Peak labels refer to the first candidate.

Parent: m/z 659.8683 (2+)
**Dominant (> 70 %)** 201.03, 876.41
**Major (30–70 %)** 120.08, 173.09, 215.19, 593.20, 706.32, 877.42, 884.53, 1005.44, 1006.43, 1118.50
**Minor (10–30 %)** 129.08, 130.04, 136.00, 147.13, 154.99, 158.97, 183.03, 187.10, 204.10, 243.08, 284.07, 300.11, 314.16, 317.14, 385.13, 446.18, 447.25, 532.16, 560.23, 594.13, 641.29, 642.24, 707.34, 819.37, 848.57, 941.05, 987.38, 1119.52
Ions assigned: 120.08 immonium F | 129.08 y1-H2O | 147.13 y1 | 173.09 a2 | 183.03 b2-H2O | 201.03 b2 | 243.08 y2-NH3 | 314.16 b3 | 446.18 y3 | 560.23 y9^2+ | 593.20 y4 | 594.13 y4 13C | 706.32 y5 | 707.34 y5 13C | 819.37 y6 | 876.41 y7 | 877.42 y7 13C | 987.38 y8-H2O | 1005.44 y8 | 1006.43 y8 13C | 1118.50 y9 | 1119.52 y9 13C
Hits: {"AELEGLIFE[+57.0215]LK": "45%", "something unlisted": "55%"}
Neutral mass: 1317.722 Da

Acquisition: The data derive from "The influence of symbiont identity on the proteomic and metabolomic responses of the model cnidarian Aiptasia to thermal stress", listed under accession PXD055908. Source species: Exaiptasia diaphana. Recorded for this sample: material: host tissue fraction (symbionts removed). Digestion: trypsin. These are HCD spectra acquired on Orbitrap Fusion Lumos. Fragment tolerance: 0.5 m/z.